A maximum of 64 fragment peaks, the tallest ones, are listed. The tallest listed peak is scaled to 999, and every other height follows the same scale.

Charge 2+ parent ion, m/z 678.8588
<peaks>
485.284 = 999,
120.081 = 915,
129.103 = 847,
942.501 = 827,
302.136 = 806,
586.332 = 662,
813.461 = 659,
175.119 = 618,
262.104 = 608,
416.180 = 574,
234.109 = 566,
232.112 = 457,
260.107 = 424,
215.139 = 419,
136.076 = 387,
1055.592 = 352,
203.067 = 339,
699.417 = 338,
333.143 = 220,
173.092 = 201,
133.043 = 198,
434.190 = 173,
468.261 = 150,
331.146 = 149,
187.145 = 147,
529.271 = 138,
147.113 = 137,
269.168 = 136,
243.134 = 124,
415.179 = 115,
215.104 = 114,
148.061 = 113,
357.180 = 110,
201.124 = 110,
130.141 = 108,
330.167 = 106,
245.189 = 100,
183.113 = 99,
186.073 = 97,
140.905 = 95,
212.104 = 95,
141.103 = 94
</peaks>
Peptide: SDVLENLTPNVR (secure, 99%)
Mods: none | Chemical formula: C57H97N17O21 | Calculated mass: 1355.7045 Da | Share of listed intensity explained: 49% | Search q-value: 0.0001 | Measured neutral mass: 1355.703 Da
Peak annotations:
<peaks>
485.284 = 999 y4,
120.081 = 915 unassigned,
129.103 = 847 unassigned,
942.501 = 827 y8,
302.136 = 806 b3,
586.332 = 662 y5,
813.461 = 659 y7,
175.119 = 618 y1,
262.104 = 608 unassigned,
416.180 = 574 unassigned,
234.109 = 566 unassigned,
232.112 = 457 unassigned,
260.107 = 424 unassigned,
215.139 = 419 int LT,
136.076 = 387 unassigned,
1055.592 = 352 y9,
203.067 = 339 b2,
699.417 = 338 y6,
333.143 = 220 unassigned,
173.092 = 201 unassigned,
133.043 = 198 unassigned,
434.190 = 173 unassigned,
468.261 = 150 y4-NH3,
331.146 = 149 unassigned,
187.145 = 147 int LT-CO,
529.271 = 138 unassigned,
147.113 = 137 unassigned,
269.168 = 136 unassigned,
243.134 = 124 int LE,
415.179 = 115 unassigned,
215.104 = 114 int DV,
148.061 = 113 unassigned,
357.180 = 110 int LEN,
201.124 = 110 unassigned,
130.141 = 108 unassigned,
330.167 = 106 unassigned,
245.189 = 100 unassigned,
183.113 = 99 unassigned,
186.073 = 97 unassigned,
140.905 = 95 unassigned,
212.104 = 95 int PN,
141.103 = 94 unassigned
</peaks>

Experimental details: The sample is from Arabidopsis thaliana. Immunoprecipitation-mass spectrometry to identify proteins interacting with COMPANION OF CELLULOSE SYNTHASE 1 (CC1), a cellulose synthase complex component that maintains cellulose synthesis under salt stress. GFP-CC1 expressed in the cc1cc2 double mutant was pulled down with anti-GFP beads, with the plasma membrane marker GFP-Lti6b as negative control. Recorded for this sample: material: seedlings; time: 10 days growth; medium: liquid half-strength Murashige and Skoog with 1% sucrose; extract: microsomal fraction, anti-GFP immunoprecipitation. Proteins were subjected to digestion with trypsin. Mass spectrometer Q Exactive HF, fragmentation HCD.